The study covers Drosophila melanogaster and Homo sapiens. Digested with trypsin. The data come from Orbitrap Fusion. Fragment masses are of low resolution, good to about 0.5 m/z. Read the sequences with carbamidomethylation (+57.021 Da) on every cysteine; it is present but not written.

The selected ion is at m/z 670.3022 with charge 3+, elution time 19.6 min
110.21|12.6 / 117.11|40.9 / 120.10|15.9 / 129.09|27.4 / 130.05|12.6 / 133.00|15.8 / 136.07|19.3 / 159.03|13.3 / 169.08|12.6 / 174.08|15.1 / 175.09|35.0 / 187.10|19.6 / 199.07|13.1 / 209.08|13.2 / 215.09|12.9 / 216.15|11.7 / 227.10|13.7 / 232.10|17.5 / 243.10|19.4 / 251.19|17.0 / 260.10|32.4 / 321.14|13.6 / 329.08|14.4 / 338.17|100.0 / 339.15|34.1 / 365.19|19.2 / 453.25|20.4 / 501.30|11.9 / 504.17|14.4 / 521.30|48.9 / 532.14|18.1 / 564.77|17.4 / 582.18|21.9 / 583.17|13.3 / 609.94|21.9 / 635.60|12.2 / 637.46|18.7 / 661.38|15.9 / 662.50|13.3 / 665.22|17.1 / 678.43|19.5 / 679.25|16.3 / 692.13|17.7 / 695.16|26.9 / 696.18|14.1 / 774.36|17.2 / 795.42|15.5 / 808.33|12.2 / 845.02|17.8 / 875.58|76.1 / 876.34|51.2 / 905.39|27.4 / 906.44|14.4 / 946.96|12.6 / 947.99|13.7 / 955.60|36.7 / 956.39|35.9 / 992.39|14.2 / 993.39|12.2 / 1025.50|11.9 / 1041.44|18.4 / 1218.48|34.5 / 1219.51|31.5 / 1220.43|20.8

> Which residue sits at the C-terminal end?
Arginine, written R.

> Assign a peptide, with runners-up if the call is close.
VCCYAHPESPLIEDYR, 0.99

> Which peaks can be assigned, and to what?
136.07 imm. Y | 175.09 y1 | 227.10 y3++ | 232.10 a2 | 260.10 b2 | 321.14 y2-NH3 | 338.17 y2 | 453.25 y3 or y7++ | 582.18 y4 | 609.94 y10++ | 637.46 y15+++ | 678.43 y11++ | 695.16 y5 | 696.18 y5 13C | 795.42 y13++ | 808.33 y6 | 875.58 y14++ | 905.39 y7 | 906.44 y7 13C | 955.60 y15++ | 992.39 y8 | 1218.48 y10 | 1219.51 y10 13C

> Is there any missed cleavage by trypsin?
There are none.

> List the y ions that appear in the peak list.
y1, y2, y3, y4, y5, y6, y7, y8, y10, y11, y13, y14 and y15.